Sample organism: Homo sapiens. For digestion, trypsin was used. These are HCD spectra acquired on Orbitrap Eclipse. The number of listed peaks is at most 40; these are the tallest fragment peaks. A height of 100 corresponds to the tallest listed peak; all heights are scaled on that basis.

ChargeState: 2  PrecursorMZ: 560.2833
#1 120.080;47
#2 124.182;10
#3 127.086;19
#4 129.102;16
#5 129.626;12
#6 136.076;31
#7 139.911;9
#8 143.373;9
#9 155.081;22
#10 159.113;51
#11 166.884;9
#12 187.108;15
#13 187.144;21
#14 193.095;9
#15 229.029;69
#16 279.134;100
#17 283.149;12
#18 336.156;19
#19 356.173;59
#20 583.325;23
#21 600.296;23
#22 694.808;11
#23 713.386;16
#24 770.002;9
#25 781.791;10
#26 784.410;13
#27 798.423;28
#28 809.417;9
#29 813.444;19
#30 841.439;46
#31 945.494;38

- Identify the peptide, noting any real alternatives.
  AFHPFIAGPY (99%)

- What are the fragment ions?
  120.08 [imm(F)], 127.09 [int. GP-CO], 136.08 [imm(Y)], 155.08 [int. GP], 279.13 [y2], 336.16 [y3], 356.17 [b3], 583.33 [int. PFIAGP], 600.30 [b5], 713.39 [b6], 784.41 [b7], 813.44 [a8], 841.44 [b8]

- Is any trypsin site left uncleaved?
  Count: 0.

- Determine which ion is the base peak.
  It is y2 at m/z 279.134: the last 2 residues (PY), charge 1+.

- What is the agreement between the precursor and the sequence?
  The deviation from the calculated m/z of 560.2847 is -2.6 ppm.